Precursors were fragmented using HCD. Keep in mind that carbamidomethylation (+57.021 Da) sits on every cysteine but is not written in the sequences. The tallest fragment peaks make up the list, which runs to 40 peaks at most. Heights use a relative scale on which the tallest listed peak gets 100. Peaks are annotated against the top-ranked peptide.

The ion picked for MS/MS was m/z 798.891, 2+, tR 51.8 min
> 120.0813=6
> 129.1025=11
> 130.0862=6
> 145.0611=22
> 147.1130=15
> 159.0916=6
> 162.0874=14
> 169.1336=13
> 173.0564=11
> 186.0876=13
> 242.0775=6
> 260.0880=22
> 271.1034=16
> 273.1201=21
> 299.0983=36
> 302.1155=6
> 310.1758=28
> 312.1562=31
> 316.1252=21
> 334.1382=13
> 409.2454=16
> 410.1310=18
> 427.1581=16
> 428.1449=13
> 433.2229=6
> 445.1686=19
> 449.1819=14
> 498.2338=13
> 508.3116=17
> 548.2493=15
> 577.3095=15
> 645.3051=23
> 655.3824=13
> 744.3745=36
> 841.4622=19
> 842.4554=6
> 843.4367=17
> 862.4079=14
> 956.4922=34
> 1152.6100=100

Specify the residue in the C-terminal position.
Lysine (K).

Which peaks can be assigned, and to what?
147.1130 y1 +K, 310.1758 y2 +Y, 409.2454 y3 +V, 508.3116 y4 +V, 655.3824 y5 +F, 841.4622 y6 +W, 956.4922 y7 +D, 1152.6100 y9 +PV, 173.0564 b2 +GD, 260.0880 b3 +S, 445.1686 b5 +GQ, 129.1025 y1-H2O, 130.0862 y1-NH3, 242.0775 b3-H2O, 299.0983 b4-H2O, 427.1581 b5-H2O, 428.1449 b5-NH3, 145.0611 a2, 186.0876 internal GQ, 273.1201 internal SGQ, 302.1155 internal DW, 312.1562 internal PVD, 433.2229 internal WFV, 449.1819 internal DWF, 498.2338 internal PVDW, 548.2493 internal VDWF, 645.3051 internal PVDWF, 744.3745 internal PVDWFV, 120.0813 immonium F, 159.0916 immonium W

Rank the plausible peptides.
1. GDSGQPVDWFVVYK (prob. 0.99)